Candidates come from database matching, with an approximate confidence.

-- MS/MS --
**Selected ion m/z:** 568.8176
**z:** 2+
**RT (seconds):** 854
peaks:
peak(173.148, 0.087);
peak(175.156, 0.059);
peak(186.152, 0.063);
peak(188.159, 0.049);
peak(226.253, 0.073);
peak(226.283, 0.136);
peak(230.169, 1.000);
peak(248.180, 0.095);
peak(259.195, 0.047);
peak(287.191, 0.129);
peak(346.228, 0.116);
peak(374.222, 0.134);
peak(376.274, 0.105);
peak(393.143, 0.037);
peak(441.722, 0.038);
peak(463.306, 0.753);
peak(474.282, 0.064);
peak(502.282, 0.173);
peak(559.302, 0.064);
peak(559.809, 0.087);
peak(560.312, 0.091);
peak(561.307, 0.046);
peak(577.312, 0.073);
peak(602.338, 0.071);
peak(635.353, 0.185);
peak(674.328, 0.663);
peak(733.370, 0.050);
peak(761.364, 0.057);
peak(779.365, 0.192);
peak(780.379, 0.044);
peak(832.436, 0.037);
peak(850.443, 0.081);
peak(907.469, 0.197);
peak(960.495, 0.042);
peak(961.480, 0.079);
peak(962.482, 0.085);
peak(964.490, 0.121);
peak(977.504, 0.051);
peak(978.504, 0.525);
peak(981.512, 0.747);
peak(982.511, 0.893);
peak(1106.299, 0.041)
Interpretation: [TMT6plex]-GSQGDSK[TMT6plex], firm, 99%
Mods: a TMT 6/10/11-plex tag on the N-terminus and a TMT 6/10/11-plex tag on K7
Monoisotopic mass: 1135.6239 Da
Precursor mass error: -2.9 ppm
Share of listed intensity explained: 51%
Precursor neutral mass: 1135.621 Da
Order not shown by the fragments: none
Assignments:
cleaved tag	230.169
a1	259.195
b1	287.191
a2	346.228
b2	374.222
y1	376.274
y2	463.306
a3	474.282
b3	502.282
b4	559.302
prec-H2O++	559.809
prec-H2O++ M+1	560.312
y3-NH3	561.307
y4	635.353
b5	674.328
a6	733.370
b6	761.364
y6-H2O	832.436
y6	850.443

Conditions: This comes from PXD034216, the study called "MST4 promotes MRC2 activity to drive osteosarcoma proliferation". Species sampled: Homo sapiens. Conditions of this sample: strain: SaOS-2; material: osteosarcoma cells; tmt mix: MST4 overexpression and empty vector control, three replicates each. The digesting enzyme was trypsin. These are HCD spectra acquired on Orbitrap Fusion.